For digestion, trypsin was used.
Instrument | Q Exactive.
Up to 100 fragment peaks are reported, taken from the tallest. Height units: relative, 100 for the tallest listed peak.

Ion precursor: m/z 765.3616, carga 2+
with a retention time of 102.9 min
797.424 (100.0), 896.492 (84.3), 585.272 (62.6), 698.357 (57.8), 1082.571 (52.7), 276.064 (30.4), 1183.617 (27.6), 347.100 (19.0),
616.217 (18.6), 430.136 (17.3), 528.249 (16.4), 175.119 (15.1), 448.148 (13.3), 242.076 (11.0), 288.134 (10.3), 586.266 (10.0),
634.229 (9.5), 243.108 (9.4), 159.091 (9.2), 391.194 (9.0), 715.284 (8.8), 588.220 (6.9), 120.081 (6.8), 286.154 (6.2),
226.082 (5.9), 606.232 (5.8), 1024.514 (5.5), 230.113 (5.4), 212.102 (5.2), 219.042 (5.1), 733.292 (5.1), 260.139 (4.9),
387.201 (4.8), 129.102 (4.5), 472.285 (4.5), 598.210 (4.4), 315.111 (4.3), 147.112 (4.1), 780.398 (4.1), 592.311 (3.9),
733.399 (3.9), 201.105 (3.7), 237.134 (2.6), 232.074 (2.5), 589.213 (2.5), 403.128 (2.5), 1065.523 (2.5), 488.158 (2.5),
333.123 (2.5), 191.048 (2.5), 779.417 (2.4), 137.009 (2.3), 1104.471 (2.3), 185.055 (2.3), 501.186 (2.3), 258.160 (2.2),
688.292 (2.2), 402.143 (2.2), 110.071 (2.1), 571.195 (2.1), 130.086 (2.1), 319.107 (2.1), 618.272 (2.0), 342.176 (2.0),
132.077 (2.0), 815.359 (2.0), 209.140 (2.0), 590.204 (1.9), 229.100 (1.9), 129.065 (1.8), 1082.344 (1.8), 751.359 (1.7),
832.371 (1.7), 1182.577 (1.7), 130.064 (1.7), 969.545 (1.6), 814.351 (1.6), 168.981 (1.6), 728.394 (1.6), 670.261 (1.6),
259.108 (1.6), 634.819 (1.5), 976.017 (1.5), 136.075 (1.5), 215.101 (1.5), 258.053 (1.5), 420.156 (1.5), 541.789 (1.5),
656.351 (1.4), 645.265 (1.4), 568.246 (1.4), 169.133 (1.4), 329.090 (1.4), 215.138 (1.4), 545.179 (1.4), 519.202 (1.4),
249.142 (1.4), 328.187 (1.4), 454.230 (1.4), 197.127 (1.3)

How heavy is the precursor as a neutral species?
The calculation (m/z − 1.00728) × 2 returns 1528.709 Da.

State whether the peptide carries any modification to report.
Nope.

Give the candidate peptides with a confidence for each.
DCGATWVVLGHSER (confident, 99%)

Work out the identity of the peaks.
110.071 -> immonium H, 129.065 -> internal-GA, 159.091 -> immonium W, 175.119 -> y1, 191.048 -> a2, 212.102 -> internal-GAT-H2O, 219.042 -> b2, 230.113 -> internal-GAT, 232.074 -> internal-CGA, 258.053 -> b3-H2O, 260.139 -> internal-TW-CO, 276.064 -> b3, 286.154 -> y2-H2O, 288.134 -> internal-TW, 319.107 -> a4, 329.090 -> b4-H2O, 333.123 -> internal-CGAT, 347.100 -> b4, 387.201 -> internal-TWV, 391.194 -> y3, 420.156 -> a5, 430.136 -> b5-H2O, 448.148 -> b5, 528.249 -> y4, 541.789 -> y9(2+), 568.246 -> y5-NH3, 585.272 -> y5, 592.311 -> y10(2+), 606.232 -> a6, 616.217 -> b6-H2O, 634.229 -> b6, 698.357 -> y6, 715.284 -> b7-H2O, 733.292 -> b7, 779.417 -> y7-H2O, 780.398 -> y7-NH3, 797.424 -> y7, 814.351 -> b8-H2O, 832.371 -> b8, 896.492 -> y8, 1082.571 -> y9, 1183.617 -> y10

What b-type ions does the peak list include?
b2, b3, b4, b5, b6, b7 and b8.

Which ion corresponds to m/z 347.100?
The peak at m/z 347.100 belongs to b4, i.e. the first 4 residues (DCGA), charge 1+.

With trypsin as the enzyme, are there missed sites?
No.